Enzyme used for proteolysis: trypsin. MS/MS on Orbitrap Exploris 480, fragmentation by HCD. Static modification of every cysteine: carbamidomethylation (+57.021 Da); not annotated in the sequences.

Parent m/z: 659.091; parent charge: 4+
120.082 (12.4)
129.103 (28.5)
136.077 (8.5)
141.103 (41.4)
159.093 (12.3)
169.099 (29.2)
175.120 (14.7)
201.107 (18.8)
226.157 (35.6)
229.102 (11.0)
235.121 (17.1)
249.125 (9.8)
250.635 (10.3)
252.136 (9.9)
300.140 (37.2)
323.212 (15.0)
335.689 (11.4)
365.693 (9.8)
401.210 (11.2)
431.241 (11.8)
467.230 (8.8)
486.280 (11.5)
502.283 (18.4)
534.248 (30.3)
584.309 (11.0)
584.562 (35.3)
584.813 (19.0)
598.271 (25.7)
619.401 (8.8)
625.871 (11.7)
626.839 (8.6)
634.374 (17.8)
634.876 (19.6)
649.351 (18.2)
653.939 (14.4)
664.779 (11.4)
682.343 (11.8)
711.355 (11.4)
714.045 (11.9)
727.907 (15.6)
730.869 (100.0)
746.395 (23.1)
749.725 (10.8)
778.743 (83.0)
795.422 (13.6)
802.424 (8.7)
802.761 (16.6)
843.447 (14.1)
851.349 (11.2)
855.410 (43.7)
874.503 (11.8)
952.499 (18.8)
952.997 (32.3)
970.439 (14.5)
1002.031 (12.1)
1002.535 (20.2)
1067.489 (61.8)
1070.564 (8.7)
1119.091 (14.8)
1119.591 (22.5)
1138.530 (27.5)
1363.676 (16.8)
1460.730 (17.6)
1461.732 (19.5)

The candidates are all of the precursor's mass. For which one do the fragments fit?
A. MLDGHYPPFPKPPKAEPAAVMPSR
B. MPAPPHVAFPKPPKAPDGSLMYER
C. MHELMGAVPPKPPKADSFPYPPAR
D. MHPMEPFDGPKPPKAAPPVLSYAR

MPAPPHVAFPKPPKAPDGSLMYER, option B.

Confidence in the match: 0.99
Peaks accounted for: {"y(1)": 175.120, "y(3)": 467.230, "y(4)": 598.271, "y(5)": 711.355, "y(7)": 855.410, "y(8)": 970.439, "y(9)": 1067.489, "y(9)^2": 534.248, "y(10)": 1138.530, "y(12)": 1363.676, "y(12)^2": 682.343, "y(13)": 1460.730, "y(13)^2": 730.869, "y(15)^2": 843.447, "y(17)^2": 952.499, "y(18)^2": 1002.031, "y(19)^2": 1070.564, "y(19)^3": 714.045, "y(20)^2": 1119.091, "y(20)^3": 746.395, "y(21)^3": 778.743, "y(21)^4": 584.309, "y(22)^3": 802.424, "b(2)": 229.102, "b(3)": 300.140, "b(7)^2": 365.693, "b(8)^2": 401.210, "b(12)-H2O^2": 626.839, "b(19)-H2O^2": 952.997, "a(2)": 201.107, "int. PA-CO": 141.103, "int. PA": 169.099, "int. PK": 226.157, "int. PH": 235.121, "int. PKP": 323.212, "int. PPHV": 431.241, "int. PPHVA": 502.283, "int. PKPPKA": 619.401, "int. PPHVAF": 649.351, "immonium F": 120.082, "immonium Y": 136.077, "y(22)^3 M+1": 802.761, "y(18)^2 M+1": 1002.535, "y(20)^2 M+1": 1119.591, "y(13) M+1": 1461.732}